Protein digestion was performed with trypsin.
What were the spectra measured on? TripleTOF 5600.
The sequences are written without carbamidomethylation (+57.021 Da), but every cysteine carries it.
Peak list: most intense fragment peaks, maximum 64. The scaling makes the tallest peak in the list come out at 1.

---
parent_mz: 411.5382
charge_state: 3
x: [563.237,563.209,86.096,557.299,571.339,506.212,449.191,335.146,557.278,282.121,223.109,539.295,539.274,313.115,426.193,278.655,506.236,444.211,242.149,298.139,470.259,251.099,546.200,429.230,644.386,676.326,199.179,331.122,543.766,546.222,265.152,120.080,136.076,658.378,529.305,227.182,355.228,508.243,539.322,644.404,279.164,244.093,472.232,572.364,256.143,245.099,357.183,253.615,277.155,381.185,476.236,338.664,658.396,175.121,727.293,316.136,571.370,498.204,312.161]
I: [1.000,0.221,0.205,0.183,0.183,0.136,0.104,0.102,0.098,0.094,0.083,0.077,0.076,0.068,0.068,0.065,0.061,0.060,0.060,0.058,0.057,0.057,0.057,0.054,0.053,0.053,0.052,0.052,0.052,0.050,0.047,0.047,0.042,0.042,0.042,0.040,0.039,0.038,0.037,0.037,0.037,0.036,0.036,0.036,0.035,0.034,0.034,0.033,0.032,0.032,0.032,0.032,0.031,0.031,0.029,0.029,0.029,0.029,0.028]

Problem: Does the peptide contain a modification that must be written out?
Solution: None to report.

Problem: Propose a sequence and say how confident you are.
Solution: ILQDSLGGNCR (confident, 99%)

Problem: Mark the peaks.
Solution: 86.096 = imm L/I, 175.121 = y1, 199.179 = a2, 242.149 = int(LQ), 244.093 = int(QD), 245.099 = y4-NH3²⁺, 253.615 = y4²⁺, 282.121 = y5²⁺, 313.115 = int(QDS-H2O), 331.122 = int(QDS), 335.146 = y2, 338.664 = y6²⁺, 355.228 = b3, 444.211 = int(LQDS), 449.191 = y3, 470.259 = b4, 506.212 = y4, 539.274 = b5-H2O, 546.200 = y5-NH3, 557.299 = b5, 563.237 = y5, 676.326 = y6

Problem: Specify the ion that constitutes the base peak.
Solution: You are looking at y5 at m/z 563.237, which corresponds to the last 5 residues (GGNCR), charge 1+.

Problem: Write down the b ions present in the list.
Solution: b3, b4 and b5.

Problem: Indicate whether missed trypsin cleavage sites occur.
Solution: Zero.